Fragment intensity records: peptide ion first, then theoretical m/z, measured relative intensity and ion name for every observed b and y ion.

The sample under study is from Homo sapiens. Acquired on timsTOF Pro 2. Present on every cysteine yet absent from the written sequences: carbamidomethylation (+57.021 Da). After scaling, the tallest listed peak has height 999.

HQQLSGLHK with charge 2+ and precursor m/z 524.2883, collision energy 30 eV
910.5105  246 <y8>
901.4639  41 <b8>
782.4519  459 <y7>
764.4050  999 <b7>
654.3933  258 <y6>
651.3209  413 <b6>
594.2994  213 <b5>
541.3093  180 <y5>
507.2674  336 <b4>
454.2773  41 <y4>
397.2558  106 <y3>
394.1833  405 <b3>
284.1717  369 <y2>
266.1248  369 <b2>

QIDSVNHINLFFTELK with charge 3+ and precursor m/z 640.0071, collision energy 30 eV
1261.6940  88 <y10>
1021.5061  88 <b9>
1011.5510  184 <y8>
907.4632  88 <b8>
897.5081  219 <y7>
895.4778  368 <y15(2+)>
838.9358  508 <y14(2+)>
784.4240  88 <y6>
781.4223  999 <y13(2+)>
737.9062  175 <y12(2+)>
714.8671  228 <b12(2+)>
688.3721  754 <y11(2+)>
641.3329  438 <b11(2+)>
637.3555  193 <y5>
631.3506  412 <y10(2+)>
511.2567  280 <b9(2+)>
490.2871  96 <y4>
444.2089  219 <b4>
389.2395  245 <y3>
242.1499  333 <b2>

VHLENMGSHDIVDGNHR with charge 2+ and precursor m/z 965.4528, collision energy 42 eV
1149.5396  328 <y10>
810.4217  328 <y7>
697.3376  157 <y6>
593.3042  143 <b5>
483.2422  357 <y4>
479.2613  185 <b4>
237.1346  999 <b2>

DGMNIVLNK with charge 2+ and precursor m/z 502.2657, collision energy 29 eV
888.4971  225 <y8>
857.4186  198 <b8>
831.4757  387 <y7>
700.4352  999 <y6>
630.2916  315 <b6>
586.3923  918 <y5>
531.2231  432 <b5>
473.3082  603 <y4>
418.1391  747 <b4>
374.2398  594 <y3>
304.0962  450 <b3>
261.1557  504 <y2>

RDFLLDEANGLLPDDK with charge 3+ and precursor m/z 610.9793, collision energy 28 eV
889.4414  276 <b7>
871.4520  631 <y8>
760.3988  408 <b6>
757.4091  618 <y7>
645.3719  145 <b5>
587.3035  302 <y5>
566.2751  447 <b10(2+)>
532.2878  526 <b4>
480.7429  710 <b8(2+)>
474.2195  999 <y4>
380.7030  460 <b6(2+)>
377.1667  539 <y3>